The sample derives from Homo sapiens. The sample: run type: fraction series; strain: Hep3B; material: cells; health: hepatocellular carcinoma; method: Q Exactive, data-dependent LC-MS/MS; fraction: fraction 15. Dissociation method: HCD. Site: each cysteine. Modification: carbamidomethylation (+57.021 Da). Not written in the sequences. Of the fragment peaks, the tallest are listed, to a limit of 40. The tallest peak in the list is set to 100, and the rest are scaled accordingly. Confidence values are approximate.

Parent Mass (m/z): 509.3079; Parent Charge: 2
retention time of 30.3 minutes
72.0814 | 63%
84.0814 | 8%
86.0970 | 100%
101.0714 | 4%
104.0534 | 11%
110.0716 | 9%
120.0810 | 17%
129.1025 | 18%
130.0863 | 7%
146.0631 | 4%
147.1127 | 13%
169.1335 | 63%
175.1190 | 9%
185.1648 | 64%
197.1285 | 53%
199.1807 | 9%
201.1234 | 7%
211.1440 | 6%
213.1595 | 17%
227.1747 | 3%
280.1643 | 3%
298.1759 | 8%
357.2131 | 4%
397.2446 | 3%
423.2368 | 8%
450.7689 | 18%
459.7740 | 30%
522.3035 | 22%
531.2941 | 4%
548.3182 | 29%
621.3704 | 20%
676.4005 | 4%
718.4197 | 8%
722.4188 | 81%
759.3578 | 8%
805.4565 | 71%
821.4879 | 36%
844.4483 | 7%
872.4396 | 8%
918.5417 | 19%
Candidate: VPVTVVFTR
Assignment confidence: 0.99
Mods: none
Monoisotopic mass: 1016.6019 Da
Error: -0.6 ppm
Intensity explained: 53%
Bond coverage: 7 of 8
From protein: GPI-anchor transamidase component PIGS (PIGS, Q96S52)
Position in protein: 63-71
Measured neutral mass: 1016.601 Da
Order taken from the database: F7-T8
Annotated peaks:
* 72.0814 = imm. V
* 120.0810 = imm. F
* 169.1335 = a2
* 175.1190 = y1
* 197.1285 = b2
* 201.1234 = int(VT)
* 280.1643 = int(PVT-18)
* 298.1759 = int(PVT)
* 397.2446 = b4
* 423.2368 = y3
* 450.7689 = y8-18^2+
* 459.7740 = y8^2+
* 522.3035 = y4
* 621.3704 = y5
* 722.4188 = y6
* 821.4879 = y7
* 918.5417 = y8